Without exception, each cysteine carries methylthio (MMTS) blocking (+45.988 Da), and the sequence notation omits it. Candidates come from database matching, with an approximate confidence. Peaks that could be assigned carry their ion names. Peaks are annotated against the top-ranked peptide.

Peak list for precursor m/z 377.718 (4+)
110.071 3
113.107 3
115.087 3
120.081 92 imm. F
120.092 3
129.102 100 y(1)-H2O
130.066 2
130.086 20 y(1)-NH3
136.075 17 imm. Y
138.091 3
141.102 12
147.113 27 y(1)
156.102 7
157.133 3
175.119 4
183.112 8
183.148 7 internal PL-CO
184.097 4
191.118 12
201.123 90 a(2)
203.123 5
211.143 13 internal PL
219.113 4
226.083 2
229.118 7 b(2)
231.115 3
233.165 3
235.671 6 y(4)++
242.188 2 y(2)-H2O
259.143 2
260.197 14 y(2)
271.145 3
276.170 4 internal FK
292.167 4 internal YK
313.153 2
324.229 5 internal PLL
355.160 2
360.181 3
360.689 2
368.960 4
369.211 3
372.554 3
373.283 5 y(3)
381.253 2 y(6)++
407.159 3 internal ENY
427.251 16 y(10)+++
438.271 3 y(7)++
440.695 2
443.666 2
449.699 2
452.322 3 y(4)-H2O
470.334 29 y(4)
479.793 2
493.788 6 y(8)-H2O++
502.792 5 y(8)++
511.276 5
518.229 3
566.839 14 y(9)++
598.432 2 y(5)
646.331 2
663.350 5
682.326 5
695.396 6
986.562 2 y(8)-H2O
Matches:
1. DLFKENYKPLLK 99%
Mods: none | Cleavages seen: 10 of 11 | Organism: Homo sapiens | Observed mass: 1506.843 Da | Order not shown by the fragments: D1-L2

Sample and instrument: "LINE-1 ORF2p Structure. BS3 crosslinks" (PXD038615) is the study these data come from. The sample analysed here came from Homo sapiens. Purified recombinant human LINE-1 ORF2p was cross-linked with the reagent BS3 to obtain distance restraints for structural modelling. Full-length ORF2p was cross-linked at different BS3 amounts or times. Experimental condition: material: purified full-length ORF2p protein; treatment: BS3 cross-linker. The digestion used trypsin. Data were collected with HCD fragmentation on Orbitrap Exploris 480.